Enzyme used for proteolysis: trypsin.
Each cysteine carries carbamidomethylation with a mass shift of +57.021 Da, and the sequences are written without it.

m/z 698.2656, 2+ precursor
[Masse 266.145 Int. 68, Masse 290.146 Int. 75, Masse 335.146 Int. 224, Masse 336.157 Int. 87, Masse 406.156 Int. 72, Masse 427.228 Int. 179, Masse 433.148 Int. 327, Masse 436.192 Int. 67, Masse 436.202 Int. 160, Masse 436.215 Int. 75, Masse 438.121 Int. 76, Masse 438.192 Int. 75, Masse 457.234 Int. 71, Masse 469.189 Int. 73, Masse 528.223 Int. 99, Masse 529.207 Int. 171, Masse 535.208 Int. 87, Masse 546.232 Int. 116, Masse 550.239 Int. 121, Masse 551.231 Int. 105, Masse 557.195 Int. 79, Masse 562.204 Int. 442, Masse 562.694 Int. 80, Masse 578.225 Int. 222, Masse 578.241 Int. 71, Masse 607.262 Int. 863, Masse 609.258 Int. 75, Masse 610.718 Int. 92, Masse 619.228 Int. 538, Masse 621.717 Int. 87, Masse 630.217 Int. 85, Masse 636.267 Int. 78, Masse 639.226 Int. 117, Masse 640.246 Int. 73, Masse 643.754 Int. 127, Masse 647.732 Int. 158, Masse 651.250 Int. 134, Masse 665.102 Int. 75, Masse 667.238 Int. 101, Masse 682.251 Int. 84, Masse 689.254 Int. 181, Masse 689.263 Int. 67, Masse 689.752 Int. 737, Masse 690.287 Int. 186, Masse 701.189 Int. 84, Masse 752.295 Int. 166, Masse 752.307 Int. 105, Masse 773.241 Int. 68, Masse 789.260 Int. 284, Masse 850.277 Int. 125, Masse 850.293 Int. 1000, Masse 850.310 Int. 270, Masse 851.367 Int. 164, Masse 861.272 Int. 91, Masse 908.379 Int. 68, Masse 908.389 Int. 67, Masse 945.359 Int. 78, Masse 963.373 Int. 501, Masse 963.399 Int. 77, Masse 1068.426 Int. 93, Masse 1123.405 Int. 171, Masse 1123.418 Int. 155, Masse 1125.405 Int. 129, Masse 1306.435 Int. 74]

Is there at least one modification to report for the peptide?
Yes. To report: phosphorylation on Y6.

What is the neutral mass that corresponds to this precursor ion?
1394.517 Da, which is the difference m/z − 1.00728 multiplied by 2.

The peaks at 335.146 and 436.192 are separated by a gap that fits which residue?
Gap 101.046: threonine (T), residue mass 101.048.

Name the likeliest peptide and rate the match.
  TGNCLY(+79.97)GNTCR (confidence 0.99)

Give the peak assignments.
- 850.293: y6
- 607.262: y5
- 689.752: parent-NH3++
- 619.228: y9++
- 963.373: y7
- 562.204: y8++
- 433.148: b4
- 789.260: b6
- 335.146: y2
- 689.254: parent-H2O++
- 529.207: b5-NH3
- 1123.405: y8
- 647.732: y10++
- 550.239: y4
- 639.226: y10-NH3++
- 546.232: b5
- 528.223: b5-H2O
- 610.718: y9-NH3++
- 945.359: y7-H2O
- 436.192: y3